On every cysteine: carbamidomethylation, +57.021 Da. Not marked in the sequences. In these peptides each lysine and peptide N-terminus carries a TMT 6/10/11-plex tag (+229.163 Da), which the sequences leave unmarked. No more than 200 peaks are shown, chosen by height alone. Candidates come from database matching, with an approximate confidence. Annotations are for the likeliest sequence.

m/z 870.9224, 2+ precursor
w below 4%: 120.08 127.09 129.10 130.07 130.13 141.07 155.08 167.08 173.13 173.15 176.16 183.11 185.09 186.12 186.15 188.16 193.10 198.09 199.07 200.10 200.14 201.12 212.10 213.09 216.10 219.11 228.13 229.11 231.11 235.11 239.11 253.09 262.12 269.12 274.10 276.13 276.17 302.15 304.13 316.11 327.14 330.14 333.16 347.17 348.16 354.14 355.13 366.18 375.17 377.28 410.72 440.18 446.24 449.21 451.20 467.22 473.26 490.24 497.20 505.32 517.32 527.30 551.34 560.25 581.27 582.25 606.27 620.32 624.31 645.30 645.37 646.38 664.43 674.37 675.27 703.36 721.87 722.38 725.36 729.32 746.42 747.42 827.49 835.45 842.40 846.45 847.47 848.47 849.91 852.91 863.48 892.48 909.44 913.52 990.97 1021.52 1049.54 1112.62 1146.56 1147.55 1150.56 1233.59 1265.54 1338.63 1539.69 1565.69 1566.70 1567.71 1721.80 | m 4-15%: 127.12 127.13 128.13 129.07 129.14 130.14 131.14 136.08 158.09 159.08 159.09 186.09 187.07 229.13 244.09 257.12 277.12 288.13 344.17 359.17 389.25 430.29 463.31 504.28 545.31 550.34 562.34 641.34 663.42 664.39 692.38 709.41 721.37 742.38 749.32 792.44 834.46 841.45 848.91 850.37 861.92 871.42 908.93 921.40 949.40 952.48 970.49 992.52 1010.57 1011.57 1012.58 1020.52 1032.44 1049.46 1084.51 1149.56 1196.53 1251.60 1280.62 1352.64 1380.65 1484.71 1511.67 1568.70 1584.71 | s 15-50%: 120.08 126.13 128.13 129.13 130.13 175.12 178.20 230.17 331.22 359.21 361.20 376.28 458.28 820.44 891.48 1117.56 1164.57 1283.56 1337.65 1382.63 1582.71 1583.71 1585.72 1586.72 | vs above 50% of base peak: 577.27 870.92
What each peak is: y1+ +R = 175.12, y2+ +W = 361.20, y3+ +E = 490.24, y4+ +S = 577.27, y6+ +GD = 749.32, y6++ = 375.17, y7+ +T = 850.37, y8+ +A = 921.40, y9+ +Q = 1049.46, y10+ +F = 1196.53, y11+ +S = 1283.56, y12+ +V = 1382.63, b1+ +E = 359.21, b2+ +V = 458.28, b3+ +S = 545.31, b4+ +F = 692.38, b5+ +Q = 820.44, b6+ +A = 891.48, b7+ +T = 992.52, b8+ +G = 1049.54, b9+ +D = 1164.57, b10+ +S = 1251.60, b11+ +E = 1380.65, y1-NH3+ = 158.09, y2-NH3+ = 344.17, y4-NH3+ = 560.25, y5-NH3+ = 675.27, y9-NH3+ = 1032.44, y11-H2O+ = 1265.54, b3-H2O+ = 527.30, b4-H2O+ = 674.37, b9-H2O+ = 1146.56, b10-H2O+ = 1233.59, a1+ = 331.22, a2+ = 430.29, a3+ = 517.32, a4+ = 664.39, a5+ = 792.44, a6+ = 863.48, a11+ = 1352.64, prec-H2O++ = 861.92, prec++ = 870.92, int. TG-H2O = 141.07, int. TG = 159.08, int. QA = 200.10, int. SF = 235.11, int. TGD = 274.10, int. FQ = 276.13, int. FQA = 347.17, immonium F = 120.08, immonium W = 159.09, cleaved tag = 230.17, tag reporter = 126.13, tag reporter = 127.12, tag reporter = 127.13, tag reporter = 128.13, tag reporter = 128.13, tag reporter = 129.13, tag reporter = 129.14, tag reporter = 130.13, tag reporter = 130.13, tag reporter = 130.14, tag reporter = 131.14, prec++ M+1 = 871.42, b6+ M+1 = 892.48
First choice: EVSFQATGDSEWR (confidence 99%)
Modifications: only the fixed ones
Theoretical neutral mass: 1739.8318 Da
Share of listed intensity explained: 56%
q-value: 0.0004
Source protein: Complement component 1 Q subcomponent-binding protein, mitochondrial (C1qbp, O35658)
Location: 204-216
Order not shown by the fragments: none

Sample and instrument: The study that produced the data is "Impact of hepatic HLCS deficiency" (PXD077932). The sample analysed here came from Mus musculus. The sample: run type: fraction series; material: liver; genotype: Hlcs floxed; time: 24 h fasted; tmt mix: eGFP-injected control and iCre-injected Hlcs liver knockout; fraction: 19. Digested with trypsin. Recorded with HCD fragmentation (instrument: Orbitrap Fusion Lumos).